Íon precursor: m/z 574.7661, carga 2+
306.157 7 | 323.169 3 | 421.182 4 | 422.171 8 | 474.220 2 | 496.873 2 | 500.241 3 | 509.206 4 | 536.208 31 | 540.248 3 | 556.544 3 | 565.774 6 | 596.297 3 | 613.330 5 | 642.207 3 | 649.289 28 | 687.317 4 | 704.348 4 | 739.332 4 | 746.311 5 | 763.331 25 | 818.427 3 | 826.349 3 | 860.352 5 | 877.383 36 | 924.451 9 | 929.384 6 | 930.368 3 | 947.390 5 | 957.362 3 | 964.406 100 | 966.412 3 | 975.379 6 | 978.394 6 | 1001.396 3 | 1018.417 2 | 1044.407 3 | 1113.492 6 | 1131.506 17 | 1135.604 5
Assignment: ALSNNLDDMR
Match confidence: 0.99
Next best: n/a
PTMs: none | Chemical formula: C45H77N15O18S | Calculated mass: 1147.5292 Da | Explained intensity: 68% | Bond coverage: 7 of 9 | Protein match: C-1-tetrahydrofolate synthase, cytoplasmic (PDIGIT_LOCUS15398, A0A9W4UXH0) | Location: 647-656 | Precursor neutral mass: 1147.518 Da
Marked peaks: {"306.16": "y2", "421.18": "y3", "536.21": "y4", "649.29": "y5", "763.33": "y6", "877.38": "y7", "964.41": "y8", "500.24": "b5", "613.33": "b6", "746.31": "y6-NH3", "860.35": "y7-NH3", "947.39": "y8-NH3", "596.30": "b6-NH3", "826.35": "b8-NH3"}

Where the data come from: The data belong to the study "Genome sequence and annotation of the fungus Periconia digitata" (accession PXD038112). The sample derives from Periconia digitata. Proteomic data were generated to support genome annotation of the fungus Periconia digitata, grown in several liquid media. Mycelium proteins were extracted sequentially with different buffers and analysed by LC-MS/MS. Enzyme used for proteolysis: trypsin. Instrument used: timsTOF Pro.